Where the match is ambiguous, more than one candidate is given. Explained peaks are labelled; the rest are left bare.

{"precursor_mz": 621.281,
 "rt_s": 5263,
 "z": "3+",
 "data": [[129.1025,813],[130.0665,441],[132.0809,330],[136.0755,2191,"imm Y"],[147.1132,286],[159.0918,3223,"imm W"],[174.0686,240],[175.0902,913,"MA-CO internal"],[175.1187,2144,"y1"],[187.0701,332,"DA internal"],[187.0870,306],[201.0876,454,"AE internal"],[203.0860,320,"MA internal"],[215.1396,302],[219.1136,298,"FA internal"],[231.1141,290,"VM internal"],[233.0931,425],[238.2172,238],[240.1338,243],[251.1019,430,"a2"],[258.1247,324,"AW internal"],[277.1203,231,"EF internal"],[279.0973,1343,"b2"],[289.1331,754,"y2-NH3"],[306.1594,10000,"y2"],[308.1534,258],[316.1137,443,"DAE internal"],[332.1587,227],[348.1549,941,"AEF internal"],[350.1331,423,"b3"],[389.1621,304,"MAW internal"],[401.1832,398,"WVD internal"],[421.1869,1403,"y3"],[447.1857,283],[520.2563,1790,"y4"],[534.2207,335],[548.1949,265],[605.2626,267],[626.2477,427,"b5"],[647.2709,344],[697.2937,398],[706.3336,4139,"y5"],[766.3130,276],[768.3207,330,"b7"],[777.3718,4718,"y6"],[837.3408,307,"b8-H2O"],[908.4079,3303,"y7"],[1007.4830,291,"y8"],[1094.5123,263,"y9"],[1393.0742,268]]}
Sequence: YDAEFAASVMAWVDMR - 0.99
Molecular formula: C83H120N20O25S2
Monoisotopic mass: 1860.8175 Da
Matched intensity: 87%
Bond coverage: 12 of 15
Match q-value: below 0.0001
From protein: Transgelin (DPMN_050046, A0A9D4CG07)
Protein's organism: Dreissena polymorpha
Precursor neutral mass: 1860.821 Da
Residues the ladder does not order: Y1-D2, E4-F5

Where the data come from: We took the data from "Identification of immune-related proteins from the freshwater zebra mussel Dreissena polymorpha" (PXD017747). Sample origin: Dreissena polymorpha. Proteins were digested with trypsin. Spectra were acquired on Q Exactive HF.